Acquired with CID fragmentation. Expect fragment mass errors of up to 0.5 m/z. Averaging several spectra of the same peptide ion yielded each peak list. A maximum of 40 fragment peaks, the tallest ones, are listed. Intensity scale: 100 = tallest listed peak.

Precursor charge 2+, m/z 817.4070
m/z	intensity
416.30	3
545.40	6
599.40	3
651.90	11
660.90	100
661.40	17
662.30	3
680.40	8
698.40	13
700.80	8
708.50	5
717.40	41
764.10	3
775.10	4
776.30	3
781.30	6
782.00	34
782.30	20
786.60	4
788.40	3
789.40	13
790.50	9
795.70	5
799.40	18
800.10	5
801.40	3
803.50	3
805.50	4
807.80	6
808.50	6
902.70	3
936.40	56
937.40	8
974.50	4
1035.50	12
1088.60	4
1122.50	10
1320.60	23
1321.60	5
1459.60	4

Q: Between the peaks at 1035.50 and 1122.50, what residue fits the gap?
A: Gap: 87.00 | Match: serine (S) | Residue mass: 87.03

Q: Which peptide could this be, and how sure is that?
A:
- AELPTSVFEDELQR (almost certain)

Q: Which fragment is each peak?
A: y3 at 416.30 | y4 at 545.40 | y6 at 789.40 | y7 at 936.40 | y8 at 1035.50 | y9 at 1122.50 | y11 at 1320.60 | y11++ at 660.90 | y12++ at 717.40 | y13++ at 782.00 | b6 at 599.40 | b7 at 698.40 | b9 at 974.50 | b13 at 1459.60 | y11-H2O++ at 651.90 | y12-H2O++ at 708.50 | b7-H2O at 680.40 | precursor-H2O++ at 808.50 | y7 isotope at 937.40 | y11 isotope at 1321.60

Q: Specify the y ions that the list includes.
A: y3, y4, y6, y7, y8, y9, y11, y12 and y13.